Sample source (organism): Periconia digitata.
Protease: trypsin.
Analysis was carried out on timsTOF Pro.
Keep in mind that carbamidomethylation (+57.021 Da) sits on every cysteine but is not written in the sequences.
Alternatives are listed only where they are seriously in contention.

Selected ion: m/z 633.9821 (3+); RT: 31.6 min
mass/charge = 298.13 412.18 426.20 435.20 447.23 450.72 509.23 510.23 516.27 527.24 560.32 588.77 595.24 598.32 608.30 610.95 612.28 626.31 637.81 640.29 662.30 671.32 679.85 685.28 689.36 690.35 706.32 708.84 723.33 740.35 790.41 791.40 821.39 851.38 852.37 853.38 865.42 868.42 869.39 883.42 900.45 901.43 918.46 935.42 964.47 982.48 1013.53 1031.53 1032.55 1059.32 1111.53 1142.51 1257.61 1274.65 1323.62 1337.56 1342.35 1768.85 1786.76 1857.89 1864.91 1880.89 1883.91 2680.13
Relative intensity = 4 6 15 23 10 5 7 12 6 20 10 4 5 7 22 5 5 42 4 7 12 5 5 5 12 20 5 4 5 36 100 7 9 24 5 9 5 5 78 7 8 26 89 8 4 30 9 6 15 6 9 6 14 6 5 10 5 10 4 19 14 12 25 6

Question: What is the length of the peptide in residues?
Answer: It contains 16 residues.

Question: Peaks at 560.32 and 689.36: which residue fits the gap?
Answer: The observed gap, 129.04, agrees with the residue mass of glutamate (E), 129.04.

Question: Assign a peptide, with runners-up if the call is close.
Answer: PAEQTVNELQTELWNK (0.99)

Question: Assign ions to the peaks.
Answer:
b3	298.13
b4	426.20
y3	447.23
b5-H2O	509.23
y8^2	516.27
b5	527.24
y4	560.32
a6	598.32
b6-H2O	608.30
b6	626.31
y10^2	637.81
y5	689.36
b7-NH3	723.33
b7	740.35
y6	790.41
b8-H2O	851.38
b8-NH3	852.37
b8	869.39
y7-H2O	900.45
y7-NH3	901.43
y7	918.46
b9-H2O	964.47
b9	982.48
y8-H2O	1013.53
y8	1031.53
y10-NH3	1257.61
y10	1274.65
b12-NH3	1323.62

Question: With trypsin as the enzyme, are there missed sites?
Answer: No.

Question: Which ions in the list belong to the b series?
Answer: b3, b4, b5, b6, b7, b8 and b9.